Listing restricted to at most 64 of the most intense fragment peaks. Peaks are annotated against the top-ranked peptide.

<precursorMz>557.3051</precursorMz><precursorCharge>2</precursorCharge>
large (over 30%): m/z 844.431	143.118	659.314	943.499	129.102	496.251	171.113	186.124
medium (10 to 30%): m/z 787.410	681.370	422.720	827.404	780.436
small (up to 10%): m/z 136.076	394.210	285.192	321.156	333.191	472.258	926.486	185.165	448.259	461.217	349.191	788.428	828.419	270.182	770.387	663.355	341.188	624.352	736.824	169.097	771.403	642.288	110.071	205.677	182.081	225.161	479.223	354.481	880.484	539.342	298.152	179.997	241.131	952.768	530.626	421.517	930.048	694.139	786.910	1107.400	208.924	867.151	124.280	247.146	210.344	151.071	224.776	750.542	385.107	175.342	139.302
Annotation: y1 182.081; y4 496.251; y5 659.314; y6 787.410; y6^2 394.210; y7 844.431; y7^2 422.720; y8 943.499; y8^2 472.258; b2 171.113; b3 270.182; y2-NH3 321.156; y4-NH3 479.223; y5-NH3 642.288; y6-NH3 770.387; y7-NH3 827.404; a2 143.118; GK internal 186.124; VGK internal 285.192; VGKY internal 448.259; imm(Y) 136.076
Top candidate: GIVGKYGTRY
Probability correct: 0.99
Matched intensity: 75%
Bonds covered: 6 of 9
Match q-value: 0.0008
Protein match: Large ribosomal subunit protein eL43 (RPL37A, P61513)
Position in protein: 9-18
Precursor neutral mass: 1112.596 Da

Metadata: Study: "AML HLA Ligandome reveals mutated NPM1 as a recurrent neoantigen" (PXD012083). The sample derives from Homo sapiens. Recorded for this sample: material: peripheral blood mononuclear cells; clinical group: acute myeloid leukemia; extract: HLA-bound peptides (immunoprecipitation). Sample preparation did not include digestion with a protease. Fragment ions were generated by HCD.